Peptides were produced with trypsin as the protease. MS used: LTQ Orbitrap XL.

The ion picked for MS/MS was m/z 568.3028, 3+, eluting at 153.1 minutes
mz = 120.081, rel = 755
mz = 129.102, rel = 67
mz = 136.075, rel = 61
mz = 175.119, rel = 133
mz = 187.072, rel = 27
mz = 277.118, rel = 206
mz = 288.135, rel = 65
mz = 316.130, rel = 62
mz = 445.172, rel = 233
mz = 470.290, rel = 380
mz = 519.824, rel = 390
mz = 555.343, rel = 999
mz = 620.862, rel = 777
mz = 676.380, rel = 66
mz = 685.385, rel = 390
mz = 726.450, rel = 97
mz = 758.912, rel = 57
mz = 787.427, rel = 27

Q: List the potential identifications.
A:
- EGFEMAVGRPEVIIR (0.99)

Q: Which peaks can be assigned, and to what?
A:
ion	m/z
y10++	555.343
y11++	620.862
immonium F	120.081
y9++	519.824
y12++	685.385
y8++	470.290
b4-H2O	445.172
internal-FE	277.118
y1	175.119
y6	726.450
y12-H2O++	676.380
b3-H2O	316.130
y13++	758.912
y14++	787.427
b2	187.072